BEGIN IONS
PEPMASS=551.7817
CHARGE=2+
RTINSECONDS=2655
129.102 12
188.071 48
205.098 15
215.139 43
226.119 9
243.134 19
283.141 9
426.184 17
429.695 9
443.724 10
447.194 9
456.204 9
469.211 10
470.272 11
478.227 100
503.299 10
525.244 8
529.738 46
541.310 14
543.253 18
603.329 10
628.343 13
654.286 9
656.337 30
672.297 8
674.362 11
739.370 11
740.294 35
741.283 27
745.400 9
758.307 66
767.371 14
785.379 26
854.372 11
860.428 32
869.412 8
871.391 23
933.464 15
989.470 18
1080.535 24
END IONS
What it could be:
#1 IEDAGNKGIW 0.99
PTMs: none
Precursor mass error: +3.1 ppm
Protein: DNA-directed RNA polymerase III subunit RPC6 (POLR3F, Q9H1D9)
Residues: 99-108
Neutral mass: 1101.549 Da
Peak identities: 205.098 y1 | 503.299 y4 | 674.362 y6 | 745.400 y7 | 860.428 y8 | 989.470 y9 | 243.134 b2 | 785.379 b8 | 767.371 b8-18 | 215.139 a2

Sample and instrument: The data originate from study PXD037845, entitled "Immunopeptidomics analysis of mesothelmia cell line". organism=Homo sapiens. Prep note: protease digestion skipped. Acquisition instrument: Orbitrap Fusion.